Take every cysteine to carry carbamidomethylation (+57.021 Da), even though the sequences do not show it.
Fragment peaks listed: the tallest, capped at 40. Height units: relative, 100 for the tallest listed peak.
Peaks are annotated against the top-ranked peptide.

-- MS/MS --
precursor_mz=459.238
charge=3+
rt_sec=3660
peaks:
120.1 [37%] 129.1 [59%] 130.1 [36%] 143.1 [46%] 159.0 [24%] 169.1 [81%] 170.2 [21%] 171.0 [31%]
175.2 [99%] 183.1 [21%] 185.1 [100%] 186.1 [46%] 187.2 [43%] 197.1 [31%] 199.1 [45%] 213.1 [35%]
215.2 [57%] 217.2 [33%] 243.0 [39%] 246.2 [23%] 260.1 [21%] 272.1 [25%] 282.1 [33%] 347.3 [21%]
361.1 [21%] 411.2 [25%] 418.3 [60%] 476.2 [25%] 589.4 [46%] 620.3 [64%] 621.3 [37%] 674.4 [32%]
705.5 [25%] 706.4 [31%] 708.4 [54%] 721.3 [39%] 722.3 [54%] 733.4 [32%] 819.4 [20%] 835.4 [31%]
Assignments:
175.2: y1 +R
418.3: y3 +KD
620.3: y5 +SD
721.3: y6 +T
361.1: y6++
169.1: b2-H2O
411.2: b4-H2O
272.1: a3 or y2-H2O
Candidate: EGLELLTSDKDR (90%)
Calculated monoisotopic mass: 1374.6991 Da
Bonds covered: 4 of 11
Protein: Phospholipase B-like (AB1Y20_011495, A0AB34IJY7)
Neutral mass: 1374.692 Da
Order taken from the database: E1-L6, S8-D9, K10-D11

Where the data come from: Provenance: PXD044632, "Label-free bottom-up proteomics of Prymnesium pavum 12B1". Sample species: Prymnesium parvum. Conditions of this sample: strain: 12B1; material: lyophilized cell pellet; extract: tryptic peptides (urea/SDS lysate). Cleavage enzyme: trypsin. Note that the data were acquired on Orbitrap Fusion with HCD fragmentation. Fragment m/z values are accurate only to about 0.5.